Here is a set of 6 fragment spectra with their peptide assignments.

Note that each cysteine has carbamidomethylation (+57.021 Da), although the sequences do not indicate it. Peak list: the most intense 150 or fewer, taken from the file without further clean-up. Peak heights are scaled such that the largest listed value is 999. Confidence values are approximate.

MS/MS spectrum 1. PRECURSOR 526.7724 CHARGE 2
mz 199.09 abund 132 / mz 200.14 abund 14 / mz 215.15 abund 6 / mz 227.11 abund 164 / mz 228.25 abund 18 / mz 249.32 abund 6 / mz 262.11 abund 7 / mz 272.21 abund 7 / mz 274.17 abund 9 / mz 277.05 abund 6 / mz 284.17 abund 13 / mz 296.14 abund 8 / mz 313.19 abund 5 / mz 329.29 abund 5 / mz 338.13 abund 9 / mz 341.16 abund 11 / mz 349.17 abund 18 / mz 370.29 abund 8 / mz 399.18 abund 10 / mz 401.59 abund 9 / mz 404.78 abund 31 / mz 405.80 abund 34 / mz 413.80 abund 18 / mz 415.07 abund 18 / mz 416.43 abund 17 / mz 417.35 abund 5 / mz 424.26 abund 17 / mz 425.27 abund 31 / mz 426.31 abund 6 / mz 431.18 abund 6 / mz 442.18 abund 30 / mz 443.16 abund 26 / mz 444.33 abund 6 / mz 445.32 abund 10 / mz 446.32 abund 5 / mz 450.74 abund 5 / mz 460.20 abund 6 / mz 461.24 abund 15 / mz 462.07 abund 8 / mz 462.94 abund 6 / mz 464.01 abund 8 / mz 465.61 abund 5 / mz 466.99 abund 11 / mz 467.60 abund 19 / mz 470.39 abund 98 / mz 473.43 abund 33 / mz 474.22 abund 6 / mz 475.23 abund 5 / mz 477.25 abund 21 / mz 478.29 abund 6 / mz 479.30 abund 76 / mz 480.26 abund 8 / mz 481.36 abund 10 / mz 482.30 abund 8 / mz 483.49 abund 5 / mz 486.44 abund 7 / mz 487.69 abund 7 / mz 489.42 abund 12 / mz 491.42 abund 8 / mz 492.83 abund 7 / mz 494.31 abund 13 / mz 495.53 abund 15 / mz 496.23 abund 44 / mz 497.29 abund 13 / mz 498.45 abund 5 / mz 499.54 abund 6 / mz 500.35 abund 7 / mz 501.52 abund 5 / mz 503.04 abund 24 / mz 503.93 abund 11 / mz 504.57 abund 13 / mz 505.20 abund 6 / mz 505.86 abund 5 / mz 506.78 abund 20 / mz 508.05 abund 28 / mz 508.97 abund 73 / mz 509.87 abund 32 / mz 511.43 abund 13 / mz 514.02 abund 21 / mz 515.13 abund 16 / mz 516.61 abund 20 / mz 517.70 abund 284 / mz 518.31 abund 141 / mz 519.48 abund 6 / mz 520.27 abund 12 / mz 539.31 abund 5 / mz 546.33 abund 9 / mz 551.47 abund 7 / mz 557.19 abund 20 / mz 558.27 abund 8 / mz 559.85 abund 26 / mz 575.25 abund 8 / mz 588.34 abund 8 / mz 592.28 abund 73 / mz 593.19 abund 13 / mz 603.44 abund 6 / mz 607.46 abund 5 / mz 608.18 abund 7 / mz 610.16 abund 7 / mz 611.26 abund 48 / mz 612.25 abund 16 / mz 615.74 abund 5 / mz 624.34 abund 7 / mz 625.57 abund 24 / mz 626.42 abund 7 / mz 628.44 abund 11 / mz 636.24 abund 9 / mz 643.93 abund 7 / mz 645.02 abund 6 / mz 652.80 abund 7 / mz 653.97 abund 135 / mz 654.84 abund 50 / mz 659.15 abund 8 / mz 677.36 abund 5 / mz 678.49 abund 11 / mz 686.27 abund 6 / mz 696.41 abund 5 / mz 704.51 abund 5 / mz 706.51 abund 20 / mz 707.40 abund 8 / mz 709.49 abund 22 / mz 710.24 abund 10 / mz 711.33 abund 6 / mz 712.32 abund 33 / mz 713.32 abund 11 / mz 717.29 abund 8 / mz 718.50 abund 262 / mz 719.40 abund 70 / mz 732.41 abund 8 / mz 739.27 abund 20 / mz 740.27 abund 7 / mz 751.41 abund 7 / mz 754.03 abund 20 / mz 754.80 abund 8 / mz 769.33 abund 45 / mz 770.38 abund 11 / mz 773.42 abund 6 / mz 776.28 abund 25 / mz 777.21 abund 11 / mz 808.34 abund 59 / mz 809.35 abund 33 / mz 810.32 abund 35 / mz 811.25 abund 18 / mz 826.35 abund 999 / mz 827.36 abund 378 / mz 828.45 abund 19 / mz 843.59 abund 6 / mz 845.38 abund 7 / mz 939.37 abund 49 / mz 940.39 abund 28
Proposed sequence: ILGGTDASYR
Confidence in the match: firm, 99%
Not ruled out: n/a
Calculated mass: 1051.5298 Da | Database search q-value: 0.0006 | Taxon: Ceratopteris richardii | Order not fixed by the main ion series: S8-R10
Peak assignments:
y3	425.27
y4	496.23
y5	611.26
y6	712.32
y7	769.33
y8	826.35
y9	939.37
y9(2+)	470.39
b2	227.11
b5	442.18
y4-NH3	479.30
y8-H2O	808.34
a2	199.09
p-H2O(2+)	517.70
y3 iso1	426.31
y4-NH3 iso1	480.26
y4 iso1	497.29
y5 iso1	612.25
y6 iso1	713.32
y7 iso1	770.38
y8 iso1	827.36
y9 iso1	940.39

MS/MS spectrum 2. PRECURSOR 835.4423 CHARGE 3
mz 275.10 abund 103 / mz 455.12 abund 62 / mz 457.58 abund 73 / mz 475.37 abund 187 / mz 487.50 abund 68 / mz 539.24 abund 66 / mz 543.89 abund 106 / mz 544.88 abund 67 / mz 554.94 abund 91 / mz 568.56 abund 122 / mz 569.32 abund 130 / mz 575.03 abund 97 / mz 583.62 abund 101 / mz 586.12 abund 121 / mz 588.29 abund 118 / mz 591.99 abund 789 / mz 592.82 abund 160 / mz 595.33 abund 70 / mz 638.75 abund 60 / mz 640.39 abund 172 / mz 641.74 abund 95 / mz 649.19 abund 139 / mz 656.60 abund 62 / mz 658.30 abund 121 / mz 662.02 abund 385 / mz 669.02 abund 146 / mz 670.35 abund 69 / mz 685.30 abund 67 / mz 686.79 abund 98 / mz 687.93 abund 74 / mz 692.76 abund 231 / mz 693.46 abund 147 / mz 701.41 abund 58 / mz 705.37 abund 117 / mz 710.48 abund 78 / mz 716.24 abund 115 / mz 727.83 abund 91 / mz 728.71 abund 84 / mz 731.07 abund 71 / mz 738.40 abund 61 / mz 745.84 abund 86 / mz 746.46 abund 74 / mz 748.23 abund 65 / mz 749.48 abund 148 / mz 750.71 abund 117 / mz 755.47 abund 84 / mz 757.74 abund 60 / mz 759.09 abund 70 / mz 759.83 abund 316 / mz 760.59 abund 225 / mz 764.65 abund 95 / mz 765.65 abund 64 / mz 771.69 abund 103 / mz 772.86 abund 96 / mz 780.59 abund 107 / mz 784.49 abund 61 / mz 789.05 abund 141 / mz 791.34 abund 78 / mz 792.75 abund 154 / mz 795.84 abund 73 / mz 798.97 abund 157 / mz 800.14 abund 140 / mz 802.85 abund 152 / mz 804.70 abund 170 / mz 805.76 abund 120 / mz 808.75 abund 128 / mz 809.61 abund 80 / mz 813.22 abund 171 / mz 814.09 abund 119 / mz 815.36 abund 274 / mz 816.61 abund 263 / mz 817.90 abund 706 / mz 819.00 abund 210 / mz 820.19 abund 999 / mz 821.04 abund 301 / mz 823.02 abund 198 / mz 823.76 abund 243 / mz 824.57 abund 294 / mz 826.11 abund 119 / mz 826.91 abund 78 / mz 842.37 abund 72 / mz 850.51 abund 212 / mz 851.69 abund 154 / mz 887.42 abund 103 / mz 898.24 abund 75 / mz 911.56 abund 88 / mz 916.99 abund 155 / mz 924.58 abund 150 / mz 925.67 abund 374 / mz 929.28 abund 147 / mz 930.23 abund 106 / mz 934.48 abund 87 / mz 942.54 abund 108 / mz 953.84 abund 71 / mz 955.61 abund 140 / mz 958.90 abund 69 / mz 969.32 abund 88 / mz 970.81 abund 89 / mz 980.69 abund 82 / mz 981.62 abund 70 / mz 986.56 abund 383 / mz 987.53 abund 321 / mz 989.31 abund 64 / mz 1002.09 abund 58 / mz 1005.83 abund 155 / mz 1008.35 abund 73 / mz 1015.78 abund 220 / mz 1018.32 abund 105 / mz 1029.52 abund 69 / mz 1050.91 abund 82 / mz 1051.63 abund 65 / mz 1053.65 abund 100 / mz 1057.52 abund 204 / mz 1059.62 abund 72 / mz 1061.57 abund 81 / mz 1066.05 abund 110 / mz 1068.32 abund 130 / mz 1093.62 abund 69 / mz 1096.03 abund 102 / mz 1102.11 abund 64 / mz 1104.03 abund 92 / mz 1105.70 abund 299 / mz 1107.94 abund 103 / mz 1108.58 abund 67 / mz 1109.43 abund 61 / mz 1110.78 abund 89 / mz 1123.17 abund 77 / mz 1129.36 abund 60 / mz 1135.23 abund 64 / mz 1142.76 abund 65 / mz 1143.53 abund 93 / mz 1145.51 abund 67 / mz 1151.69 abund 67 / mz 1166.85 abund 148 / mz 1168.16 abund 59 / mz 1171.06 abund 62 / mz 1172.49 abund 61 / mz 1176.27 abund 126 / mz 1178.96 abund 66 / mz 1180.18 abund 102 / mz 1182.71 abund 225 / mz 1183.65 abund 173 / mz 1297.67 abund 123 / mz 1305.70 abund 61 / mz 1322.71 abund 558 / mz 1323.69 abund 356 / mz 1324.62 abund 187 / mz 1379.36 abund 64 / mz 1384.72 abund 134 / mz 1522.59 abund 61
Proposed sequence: GPFENLLDHLADPVGNNLLTNLK
Confidence in the match: firm, 99%
Not ruled out: n/a
Calculated mass: 2503.3071 Da | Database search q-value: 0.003 | Order not fixed by the main ion series: G1-F3, E4-N5, L7-A11, G15-L18, L22-K23
Peak assignments:
y4	475.37
y5	588.29
y9	986.56
y11	1182.71
y11(2+)	591.99
y12	1297.67
y18(2+)	980.69
y20(2+)	1102.11
b6	658.30
b12	1322.71
b12(2+)	662.02
b13(2+)	710.48
b14(2+)	759.83
b19(2+)	1015.78
b20(2+)	1066.05
b21(2+)	1123.17
y8-H2O	911.56
a10	1108.58
b6-H2O or y12-H2O(2+)	640.39
y11 iso1	1183.65
b12 iso1	1323.69

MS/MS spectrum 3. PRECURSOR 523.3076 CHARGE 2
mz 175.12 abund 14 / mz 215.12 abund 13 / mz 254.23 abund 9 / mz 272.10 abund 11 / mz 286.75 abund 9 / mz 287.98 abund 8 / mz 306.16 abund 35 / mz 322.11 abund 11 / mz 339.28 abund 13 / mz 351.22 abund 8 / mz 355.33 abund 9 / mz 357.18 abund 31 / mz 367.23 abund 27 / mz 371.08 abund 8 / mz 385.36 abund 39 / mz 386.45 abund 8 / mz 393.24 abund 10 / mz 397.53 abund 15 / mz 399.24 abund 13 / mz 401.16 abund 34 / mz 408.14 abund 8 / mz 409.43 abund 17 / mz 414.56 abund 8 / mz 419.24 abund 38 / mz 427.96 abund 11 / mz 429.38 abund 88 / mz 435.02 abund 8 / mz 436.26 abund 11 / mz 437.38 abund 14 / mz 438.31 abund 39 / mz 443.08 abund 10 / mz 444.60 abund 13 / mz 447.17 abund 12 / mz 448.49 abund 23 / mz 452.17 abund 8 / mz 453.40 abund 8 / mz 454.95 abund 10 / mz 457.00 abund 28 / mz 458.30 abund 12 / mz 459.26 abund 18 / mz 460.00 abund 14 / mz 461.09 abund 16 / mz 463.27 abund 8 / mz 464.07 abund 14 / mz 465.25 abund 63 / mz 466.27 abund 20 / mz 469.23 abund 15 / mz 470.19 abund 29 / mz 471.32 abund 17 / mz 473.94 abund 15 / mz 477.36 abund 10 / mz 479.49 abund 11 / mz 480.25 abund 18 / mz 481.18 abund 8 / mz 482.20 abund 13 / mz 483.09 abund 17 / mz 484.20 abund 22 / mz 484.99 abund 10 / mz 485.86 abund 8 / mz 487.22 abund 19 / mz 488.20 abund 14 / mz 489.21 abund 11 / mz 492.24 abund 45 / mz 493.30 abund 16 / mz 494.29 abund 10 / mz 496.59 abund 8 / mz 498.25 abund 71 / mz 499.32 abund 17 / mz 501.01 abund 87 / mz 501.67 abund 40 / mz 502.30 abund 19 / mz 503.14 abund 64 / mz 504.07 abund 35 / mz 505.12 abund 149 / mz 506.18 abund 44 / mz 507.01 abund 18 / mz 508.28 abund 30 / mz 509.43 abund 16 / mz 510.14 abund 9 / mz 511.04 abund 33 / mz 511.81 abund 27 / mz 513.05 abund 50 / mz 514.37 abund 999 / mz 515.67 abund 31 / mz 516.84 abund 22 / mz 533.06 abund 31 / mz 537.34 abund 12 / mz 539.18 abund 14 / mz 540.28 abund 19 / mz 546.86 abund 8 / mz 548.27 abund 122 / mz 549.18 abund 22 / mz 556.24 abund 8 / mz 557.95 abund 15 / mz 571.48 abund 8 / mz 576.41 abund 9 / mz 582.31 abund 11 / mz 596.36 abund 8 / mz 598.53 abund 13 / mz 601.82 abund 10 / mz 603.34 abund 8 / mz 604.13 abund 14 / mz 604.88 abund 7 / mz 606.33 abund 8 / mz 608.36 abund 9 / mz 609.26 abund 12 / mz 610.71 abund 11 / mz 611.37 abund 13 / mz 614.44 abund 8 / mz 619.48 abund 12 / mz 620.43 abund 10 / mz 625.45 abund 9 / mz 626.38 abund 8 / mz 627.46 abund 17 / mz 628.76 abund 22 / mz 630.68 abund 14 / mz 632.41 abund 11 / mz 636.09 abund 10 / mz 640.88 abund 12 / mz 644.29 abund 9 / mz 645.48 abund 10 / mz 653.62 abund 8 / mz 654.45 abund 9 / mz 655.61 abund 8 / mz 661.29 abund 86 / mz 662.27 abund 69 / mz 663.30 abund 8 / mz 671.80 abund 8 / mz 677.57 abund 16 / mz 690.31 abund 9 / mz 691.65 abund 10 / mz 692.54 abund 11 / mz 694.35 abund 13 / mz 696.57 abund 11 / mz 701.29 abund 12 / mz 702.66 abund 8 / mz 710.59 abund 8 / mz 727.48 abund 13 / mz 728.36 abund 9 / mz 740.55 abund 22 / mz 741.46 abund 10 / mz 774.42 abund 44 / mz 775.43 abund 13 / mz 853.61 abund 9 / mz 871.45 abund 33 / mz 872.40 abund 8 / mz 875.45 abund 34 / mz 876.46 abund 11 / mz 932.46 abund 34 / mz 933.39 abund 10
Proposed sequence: IGTLLELMR
Confidence in the match: firm, 99%
Not ruled out: n/a
Calculated mass: 1044.6002 Da | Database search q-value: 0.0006 | Taxon: Ceratopteris richardii | Order not fixed by the main ion series: none
Peak assignments:
y2	306.16
y3	419.24
y4	548.27
y5	661.29
y6	774.42
y7	875.45
y7(2+)	438.31
y8	932.46
b5	498.25
b7	740.55
b8	871.45
y3-H2O	401.16
y7-H2O(2+)	429.38
b4-H2O	367.23
a4	357.18
p-H2O(2+)	514.37
b5 iso1	499.32
y4 iso1	549.18
b7 iso1	741.46
y6 iso1	775.43
b8 iso1	872.40
y7 iso1	876.46
y8 iso1	933.39

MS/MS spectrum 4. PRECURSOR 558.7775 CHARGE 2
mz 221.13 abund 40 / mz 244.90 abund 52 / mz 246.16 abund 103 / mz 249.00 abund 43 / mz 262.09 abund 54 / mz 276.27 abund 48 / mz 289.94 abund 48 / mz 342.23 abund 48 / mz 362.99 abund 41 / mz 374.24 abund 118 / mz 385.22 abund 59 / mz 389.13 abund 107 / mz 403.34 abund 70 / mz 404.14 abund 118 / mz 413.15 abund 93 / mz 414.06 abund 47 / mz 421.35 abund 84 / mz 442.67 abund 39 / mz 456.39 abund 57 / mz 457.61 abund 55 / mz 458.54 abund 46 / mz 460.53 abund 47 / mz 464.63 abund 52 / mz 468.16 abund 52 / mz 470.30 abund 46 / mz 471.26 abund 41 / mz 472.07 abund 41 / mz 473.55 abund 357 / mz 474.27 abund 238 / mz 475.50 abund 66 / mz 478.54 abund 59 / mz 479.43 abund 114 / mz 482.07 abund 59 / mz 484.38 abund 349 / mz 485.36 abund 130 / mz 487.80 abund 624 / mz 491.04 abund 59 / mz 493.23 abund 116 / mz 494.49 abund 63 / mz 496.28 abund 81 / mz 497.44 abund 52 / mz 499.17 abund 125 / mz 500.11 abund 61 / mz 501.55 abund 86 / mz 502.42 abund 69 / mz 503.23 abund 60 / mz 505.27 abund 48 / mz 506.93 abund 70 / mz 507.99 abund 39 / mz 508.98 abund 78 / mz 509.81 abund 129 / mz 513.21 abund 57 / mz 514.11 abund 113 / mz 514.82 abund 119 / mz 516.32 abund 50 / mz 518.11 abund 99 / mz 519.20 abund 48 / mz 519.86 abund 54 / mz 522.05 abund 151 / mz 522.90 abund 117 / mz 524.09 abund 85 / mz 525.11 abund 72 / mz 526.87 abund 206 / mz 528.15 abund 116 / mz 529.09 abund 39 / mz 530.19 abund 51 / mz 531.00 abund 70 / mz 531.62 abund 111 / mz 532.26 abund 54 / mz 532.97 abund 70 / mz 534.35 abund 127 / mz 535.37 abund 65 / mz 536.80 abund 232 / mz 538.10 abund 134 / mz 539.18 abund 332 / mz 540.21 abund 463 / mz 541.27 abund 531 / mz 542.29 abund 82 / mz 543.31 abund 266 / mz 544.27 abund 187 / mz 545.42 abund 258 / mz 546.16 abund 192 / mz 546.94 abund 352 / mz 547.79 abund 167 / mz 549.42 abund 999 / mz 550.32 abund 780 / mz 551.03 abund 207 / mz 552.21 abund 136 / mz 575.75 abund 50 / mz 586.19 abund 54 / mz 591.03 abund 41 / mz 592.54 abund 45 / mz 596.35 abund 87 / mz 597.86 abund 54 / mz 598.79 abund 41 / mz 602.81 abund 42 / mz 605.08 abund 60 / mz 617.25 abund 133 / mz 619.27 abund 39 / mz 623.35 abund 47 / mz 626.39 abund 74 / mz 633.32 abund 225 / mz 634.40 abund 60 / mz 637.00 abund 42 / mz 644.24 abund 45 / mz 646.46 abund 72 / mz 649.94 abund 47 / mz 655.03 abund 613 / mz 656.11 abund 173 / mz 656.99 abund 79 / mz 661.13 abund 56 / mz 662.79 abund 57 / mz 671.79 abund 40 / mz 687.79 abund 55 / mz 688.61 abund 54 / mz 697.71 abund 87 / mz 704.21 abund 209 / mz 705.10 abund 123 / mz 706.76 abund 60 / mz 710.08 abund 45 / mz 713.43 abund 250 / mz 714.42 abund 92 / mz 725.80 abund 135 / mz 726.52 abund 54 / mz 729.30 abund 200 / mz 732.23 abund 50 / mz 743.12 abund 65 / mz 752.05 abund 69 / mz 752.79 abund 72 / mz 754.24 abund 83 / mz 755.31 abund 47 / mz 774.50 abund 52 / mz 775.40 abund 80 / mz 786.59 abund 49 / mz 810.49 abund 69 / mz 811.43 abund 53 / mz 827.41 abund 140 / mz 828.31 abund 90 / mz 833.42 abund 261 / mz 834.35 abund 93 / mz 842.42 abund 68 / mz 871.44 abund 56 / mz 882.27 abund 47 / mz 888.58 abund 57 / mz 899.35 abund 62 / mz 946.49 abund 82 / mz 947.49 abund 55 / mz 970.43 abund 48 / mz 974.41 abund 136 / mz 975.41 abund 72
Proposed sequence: AAFNYGFQAK
Confidence in the match: firm, 99%
Not ruled out: n/a
Calculated mass: 1115.5400 Da | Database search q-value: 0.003 | Taxon: Ceratopteris richardii | Order not fixed by the main ion series: Y5-G6, F7-Q8
Peak assignments:
y4	493.23
y6	713.43
y7	827.41
y8	974.41
y8(2+)	487.80
b4	404.14
b8	899.35
b9	970.43
b7-NH3	754.24
y6 iso1	714.42
b7-NH3 iso1	755.31
y7 iso1	828.31
y8 iso1	975.41

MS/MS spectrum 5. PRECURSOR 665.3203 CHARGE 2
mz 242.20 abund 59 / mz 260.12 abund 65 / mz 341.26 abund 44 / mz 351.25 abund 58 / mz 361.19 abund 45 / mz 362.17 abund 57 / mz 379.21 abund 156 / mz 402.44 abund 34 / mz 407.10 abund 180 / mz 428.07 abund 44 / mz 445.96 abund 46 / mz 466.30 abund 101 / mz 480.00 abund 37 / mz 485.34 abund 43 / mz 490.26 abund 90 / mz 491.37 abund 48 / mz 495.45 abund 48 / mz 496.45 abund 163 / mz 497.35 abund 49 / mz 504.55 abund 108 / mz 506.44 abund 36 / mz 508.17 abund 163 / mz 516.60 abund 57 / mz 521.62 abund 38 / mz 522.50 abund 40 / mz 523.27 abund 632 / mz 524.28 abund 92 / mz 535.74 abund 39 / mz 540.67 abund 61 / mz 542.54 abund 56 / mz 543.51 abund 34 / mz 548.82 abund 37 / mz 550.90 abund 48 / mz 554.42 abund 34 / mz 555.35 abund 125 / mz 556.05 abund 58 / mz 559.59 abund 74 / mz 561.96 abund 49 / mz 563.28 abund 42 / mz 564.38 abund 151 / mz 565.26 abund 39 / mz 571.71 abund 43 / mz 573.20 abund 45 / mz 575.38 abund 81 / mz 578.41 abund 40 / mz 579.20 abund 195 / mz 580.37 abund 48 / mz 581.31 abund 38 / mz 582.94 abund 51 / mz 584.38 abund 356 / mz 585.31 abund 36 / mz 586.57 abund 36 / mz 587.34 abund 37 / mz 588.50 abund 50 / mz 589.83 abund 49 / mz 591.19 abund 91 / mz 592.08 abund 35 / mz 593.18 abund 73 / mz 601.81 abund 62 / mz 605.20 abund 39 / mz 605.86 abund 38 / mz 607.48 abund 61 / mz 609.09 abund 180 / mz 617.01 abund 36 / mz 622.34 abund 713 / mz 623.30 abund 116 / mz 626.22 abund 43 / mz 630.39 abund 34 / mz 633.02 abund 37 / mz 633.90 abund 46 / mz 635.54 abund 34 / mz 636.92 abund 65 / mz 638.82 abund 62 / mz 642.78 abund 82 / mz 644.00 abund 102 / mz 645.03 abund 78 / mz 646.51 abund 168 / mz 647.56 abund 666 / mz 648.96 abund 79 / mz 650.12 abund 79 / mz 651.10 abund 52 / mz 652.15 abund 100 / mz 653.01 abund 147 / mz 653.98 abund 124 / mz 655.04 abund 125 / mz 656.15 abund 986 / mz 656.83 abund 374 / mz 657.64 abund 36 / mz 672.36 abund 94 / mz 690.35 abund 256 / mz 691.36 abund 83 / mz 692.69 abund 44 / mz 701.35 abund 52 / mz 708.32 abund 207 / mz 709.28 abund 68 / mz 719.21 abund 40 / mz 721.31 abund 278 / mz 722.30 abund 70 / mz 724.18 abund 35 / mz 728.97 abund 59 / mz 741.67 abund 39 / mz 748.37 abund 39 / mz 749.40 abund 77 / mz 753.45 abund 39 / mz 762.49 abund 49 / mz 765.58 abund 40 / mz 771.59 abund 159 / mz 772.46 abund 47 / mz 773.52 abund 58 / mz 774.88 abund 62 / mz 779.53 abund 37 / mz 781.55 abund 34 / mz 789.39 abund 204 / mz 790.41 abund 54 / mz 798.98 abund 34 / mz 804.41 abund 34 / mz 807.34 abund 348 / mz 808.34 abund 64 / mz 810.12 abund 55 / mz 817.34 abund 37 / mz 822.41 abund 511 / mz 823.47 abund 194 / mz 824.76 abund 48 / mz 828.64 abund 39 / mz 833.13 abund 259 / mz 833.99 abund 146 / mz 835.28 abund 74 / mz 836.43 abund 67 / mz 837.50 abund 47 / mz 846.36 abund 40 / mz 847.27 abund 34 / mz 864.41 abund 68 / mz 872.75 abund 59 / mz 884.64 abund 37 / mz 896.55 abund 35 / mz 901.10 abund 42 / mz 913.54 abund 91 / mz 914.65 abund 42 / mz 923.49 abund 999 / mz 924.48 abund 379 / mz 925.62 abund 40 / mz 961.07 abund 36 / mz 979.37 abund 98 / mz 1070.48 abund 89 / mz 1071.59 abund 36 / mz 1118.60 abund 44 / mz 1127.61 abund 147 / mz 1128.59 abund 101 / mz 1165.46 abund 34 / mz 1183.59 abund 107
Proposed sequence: DSGFTTVVGDGFK
Confidence in the match: firm, 99%
Not ruled out: n/a
Calculated mass: 1328.6248 Da | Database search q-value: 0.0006 | Taxon: Ceratopteris richardii | Order not fixed by the main ion series: D1-S2, G11-F12
Peak assignments:
y3	351.25
y4	466.30
y5	523.27
y6	622.34
y7	721.31
y8	822.41
y9	923.49
y10	1070.48
y11	1127.61
y11(2+)	564.38
b3	260.12
b4	407.10
b5	508.17
b6	609.09
b7	708.32
b8	807.34
b9	864.41
b10	979.37
b12	1183.59
y8-H2O	804.41
b5-H2O	490.26
b6-H2O	591.19
b7-H2O	690.35
b8-H2O	789.39
b9-H2O	846.36
b12-H2O	1165.46
a4	379.21
p-H2O(2+)	656.15
y5 iso1	524.28
b6-H2O iso1	592.08
y6 iso1	623.30
b7-H2O iso1	691.36
b7 iso1	709.28
y7 iso1	722.30
b8-H2O iso1	790.41
b8 iso1	808.34
y8 iso1	823.47
y9 iso1	924.48
y10 iso1	1071.59
y11 iso1	1128.59

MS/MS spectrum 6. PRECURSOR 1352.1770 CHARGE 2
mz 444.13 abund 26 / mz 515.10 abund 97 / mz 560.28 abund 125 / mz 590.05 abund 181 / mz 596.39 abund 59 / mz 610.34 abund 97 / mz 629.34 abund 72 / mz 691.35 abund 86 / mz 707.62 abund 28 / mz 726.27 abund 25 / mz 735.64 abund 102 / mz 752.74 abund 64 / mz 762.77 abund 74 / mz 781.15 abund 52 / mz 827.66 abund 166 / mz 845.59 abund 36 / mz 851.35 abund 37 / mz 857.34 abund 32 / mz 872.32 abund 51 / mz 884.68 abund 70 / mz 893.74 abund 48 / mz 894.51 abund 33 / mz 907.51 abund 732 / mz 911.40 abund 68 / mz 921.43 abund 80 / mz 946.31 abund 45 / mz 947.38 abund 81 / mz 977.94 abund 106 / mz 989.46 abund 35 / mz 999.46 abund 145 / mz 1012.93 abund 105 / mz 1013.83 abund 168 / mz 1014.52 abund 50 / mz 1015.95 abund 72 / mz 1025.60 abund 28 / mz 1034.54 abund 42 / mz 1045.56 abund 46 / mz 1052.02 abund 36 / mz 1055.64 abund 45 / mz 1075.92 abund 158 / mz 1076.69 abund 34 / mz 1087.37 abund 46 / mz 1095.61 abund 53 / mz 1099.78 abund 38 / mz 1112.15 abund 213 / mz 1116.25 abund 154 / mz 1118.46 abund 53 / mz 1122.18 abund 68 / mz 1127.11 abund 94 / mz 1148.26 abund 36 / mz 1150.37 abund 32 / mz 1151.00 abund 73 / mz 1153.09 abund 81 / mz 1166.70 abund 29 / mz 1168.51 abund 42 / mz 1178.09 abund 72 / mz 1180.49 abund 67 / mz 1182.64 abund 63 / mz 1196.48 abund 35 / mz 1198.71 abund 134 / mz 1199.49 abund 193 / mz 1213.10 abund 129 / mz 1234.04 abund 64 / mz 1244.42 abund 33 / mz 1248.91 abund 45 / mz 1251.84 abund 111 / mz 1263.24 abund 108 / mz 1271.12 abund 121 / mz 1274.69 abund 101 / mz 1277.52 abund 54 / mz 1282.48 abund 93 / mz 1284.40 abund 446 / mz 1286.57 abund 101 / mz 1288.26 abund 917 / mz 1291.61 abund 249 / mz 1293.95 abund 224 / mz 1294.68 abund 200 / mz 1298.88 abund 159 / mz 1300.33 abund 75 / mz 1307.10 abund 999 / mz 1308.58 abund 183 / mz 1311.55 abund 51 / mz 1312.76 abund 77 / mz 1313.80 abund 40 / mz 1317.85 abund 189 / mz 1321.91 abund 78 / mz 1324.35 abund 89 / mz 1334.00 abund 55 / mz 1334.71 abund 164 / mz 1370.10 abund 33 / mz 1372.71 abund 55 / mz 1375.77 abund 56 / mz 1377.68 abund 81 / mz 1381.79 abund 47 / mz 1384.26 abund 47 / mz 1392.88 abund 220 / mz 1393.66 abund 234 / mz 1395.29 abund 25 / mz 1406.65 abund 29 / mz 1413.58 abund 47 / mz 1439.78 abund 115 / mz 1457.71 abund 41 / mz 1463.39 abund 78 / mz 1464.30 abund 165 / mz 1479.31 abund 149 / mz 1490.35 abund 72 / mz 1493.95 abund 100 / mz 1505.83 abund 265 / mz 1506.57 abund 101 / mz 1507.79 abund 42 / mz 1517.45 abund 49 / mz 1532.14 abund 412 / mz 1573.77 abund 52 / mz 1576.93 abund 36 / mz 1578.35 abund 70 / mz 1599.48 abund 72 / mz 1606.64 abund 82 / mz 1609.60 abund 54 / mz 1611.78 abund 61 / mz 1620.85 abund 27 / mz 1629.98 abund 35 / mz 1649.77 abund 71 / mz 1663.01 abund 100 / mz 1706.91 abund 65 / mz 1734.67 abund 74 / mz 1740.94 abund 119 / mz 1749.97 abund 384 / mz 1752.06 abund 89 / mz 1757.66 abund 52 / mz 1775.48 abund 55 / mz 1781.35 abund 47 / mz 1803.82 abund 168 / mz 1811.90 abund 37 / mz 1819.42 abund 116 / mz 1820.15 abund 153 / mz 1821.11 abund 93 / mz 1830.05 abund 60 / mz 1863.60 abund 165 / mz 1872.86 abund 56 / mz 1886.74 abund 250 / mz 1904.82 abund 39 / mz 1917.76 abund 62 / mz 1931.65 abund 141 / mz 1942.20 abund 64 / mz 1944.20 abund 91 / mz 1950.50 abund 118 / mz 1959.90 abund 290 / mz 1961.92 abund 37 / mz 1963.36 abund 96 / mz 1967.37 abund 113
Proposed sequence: SETELPVELEAITSEEALDSALASAK
Confidence in the match: good, 90%
Not ruled out: n/a
Calculated mass: 2702.3386 Da | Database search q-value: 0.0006 | Taxon: Ceratopteris richardii | Order not fixed by the main ion series: S1-E10, S14-L18, D19-K26
Peak assignments:
y13	1291.61
y14	1392.88
y15	1505.83
y16	1576.93
b11	1198.71
b18	1942.20
y13-NH3	1274.69
y14-NH3	1375.77
b11-H2O	1180.49
b5 or y6	560.28

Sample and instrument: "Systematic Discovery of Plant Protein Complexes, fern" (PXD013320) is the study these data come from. Organism: Ceratopteris richardii. Frozen fronds powdered, extracted in Tris/NaCl/NP40 buffer, fractionated by SEC (BioSep SEC-s4000), SP3 bead digestion with trypsin, C18 desalting, Orbitrap Fusion data-dependent CID, 75 min gradient. Digest: trypsin. The data come from Orbitrap Fusion. Fragment m/z values are accurate only to about 0.5.